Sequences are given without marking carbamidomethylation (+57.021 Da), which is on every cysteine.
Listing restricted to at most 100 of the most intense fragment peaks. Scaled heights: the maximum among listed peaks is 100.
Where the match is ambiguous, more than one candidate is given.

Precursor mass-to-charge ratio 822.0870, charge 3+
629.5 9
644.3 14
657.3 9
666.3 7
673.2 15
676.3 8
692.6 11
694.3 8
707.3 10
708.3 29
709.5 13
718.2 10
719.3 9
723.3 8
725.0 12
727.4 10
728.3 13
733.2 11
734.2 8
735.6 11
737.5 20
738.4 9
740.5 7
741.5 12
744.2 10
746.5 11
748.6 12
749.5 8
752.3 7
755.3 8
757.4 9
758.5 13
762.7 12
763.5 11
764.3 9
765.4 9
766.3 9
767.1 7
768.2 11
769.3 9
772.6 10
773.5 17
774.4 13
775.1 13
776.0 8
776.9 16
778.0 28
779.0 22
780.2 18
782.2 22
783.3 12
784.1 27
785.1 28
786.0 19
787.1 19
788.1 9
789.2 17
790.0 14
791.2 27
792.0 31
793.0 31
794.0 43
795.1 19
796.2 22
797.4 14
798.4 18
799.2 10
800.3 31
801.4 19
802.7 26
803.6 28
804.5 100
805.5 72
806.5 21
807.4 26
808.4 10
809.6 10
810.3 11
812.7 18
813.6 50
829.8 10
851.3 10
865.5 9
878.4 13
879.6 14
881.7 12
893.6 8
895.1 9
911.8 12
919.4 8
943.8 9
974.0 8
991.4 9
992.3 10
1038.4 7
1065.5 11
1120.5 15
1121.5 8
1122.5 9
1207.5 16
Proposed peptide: LEEEHRAALAHSEIATTQAASTK, 0.99
Modified residues: none
Chemical formula: C103H170N32O38
Calculated monoisotopic mass: 2463.2354 Da
Error: +1.5 ppm
Explained intensity: 15%
From protein: Plectin (Plec, Q9QXS1)
Residues: 2746-2768
Precursor neutral mass: 2463.239 Da
Fragment matches:
629.5 → b11²⁺
708.3 → y14²⁺
737.5 → b13²⁺
794.0 → b14²⁺
800.3 → y16²⁺
807.4 → y8
808.4 → y8 13C
865.5 → b7
878.4 → y9
919.4 → b8-NH3
991.4 → y10
1120.5 → y11 or b10
1207.5 → y12

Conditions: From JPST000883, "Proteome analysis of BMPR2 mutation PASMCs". This one is from Mus musculus. Experimental condition: material: pulmonary artery smooth muscle cells; genotype: BMPR2 mutant, PERK conditional knockout; treatment: hypoxia. Proteolytic enzyme: trypsin. Recorded on Orbitrap Fusion ETD. Fragment m/z values are accurate only to about 0.5.